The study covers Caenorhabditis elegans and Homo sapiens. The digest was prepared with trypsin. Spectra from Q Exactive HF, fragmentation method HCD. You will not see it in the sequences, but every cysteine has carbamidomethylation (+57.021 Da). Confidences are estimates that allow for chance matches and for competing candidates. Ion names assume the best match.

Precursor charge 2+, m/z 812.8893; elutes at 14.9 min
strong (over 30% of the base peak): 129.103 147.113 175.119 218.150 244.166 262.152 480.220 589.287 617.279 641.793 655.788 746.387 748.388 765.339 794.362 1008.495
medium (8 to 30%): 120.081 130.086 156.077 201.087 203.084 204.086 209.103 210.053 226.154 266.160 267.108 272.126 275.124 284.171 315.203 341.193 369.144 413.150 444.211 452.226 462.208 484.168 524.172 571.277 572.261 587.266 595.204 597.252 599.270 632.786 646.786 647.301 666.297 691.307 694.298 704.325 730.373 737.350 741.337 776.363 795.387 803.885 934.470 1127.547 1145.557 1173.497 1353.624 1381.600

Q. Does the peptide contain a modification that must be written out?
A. Modifications to report: none.

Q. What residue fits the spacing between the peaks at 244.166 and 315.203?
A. Taking the difference yields 71.037, in agreement with alanine (A), residue mass 71.037.

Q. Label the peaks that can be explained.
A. y1-H2O+ 129.10; y1-NH3+ 130.09; y1+ 147.11; b2+ 201.09; y2-H2O+ 226.15; y2+ 244.17; b3+ 272.13; y3+ 315.20; a5+ 452.23; b5-H2O+ 462.21; b5+ 480.22; a6+ 589.29; b6-H2O+ 599.27; b6+ 617.28; b12-H2O++ 646.79; b12++ 655.79; b13++ 691.31; int. PAVCEH 694.30; y6+ 741.34; parent-H2O++ 803.89; y9+ 1008.50; y10-H2O+ 1127.55; y10+ 1145.56; b13+ 1381.60

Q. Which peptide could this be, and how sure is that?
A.
1) EAAAHHPAVCEHAPK, 0.99

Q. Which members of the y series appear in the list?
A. y1, y2, y3, y6, y9 and y10.

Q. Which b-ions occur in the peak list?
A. b2, b3, b5, b6, b12 and b13.

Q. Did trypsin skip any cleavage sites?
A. No site was missed.

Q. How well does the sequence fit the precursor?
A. Calc. m/z 812.8861, error +4.0 ppm.